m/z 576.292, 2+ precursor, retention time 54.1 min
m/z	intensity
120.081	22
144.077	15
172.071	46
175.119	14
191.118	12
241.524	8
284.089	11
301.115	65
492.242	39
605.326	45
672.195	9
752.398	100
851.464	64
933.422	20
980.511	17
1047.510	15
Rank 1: NGEVFISTER - 0.90
PTMs: none | Chemical formula: C49H78N14O18 | Theoretical neutral mass: 1150.5619 Da | Intensity explained: 87% | Bonds covered: 6 of 9 | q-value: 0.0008 | From protein: leucine--tRNA ligase (BV898_00932, A0A1W0XCM0) | Residues: 330-339 | Protein's organism: Hypsibius exemplaris | Precursor neutral mass: 1150.569 Da | Residues whose order the peaks leave open: N1-G2, S7-E9
Fragment matches: 175.12 (y1), 492.24 (y4), 605.33 (y5), 752.40 (y6), 851.46 (y7), 980.51 (y8), 172.07 (b2), 301.12 (b3), 284.09 (b3-NH3), 144.08 (a2), 120.08 (imm F)

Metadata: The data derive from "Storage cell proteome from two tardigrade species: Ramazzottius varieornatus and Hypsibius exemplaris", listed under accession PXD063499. Organisms in this study: Ramazzottius varieornatus and Hypsibius exemplaris. The protease here was trypsin. Acquisition: HCD on Orbitrap Exploris 480.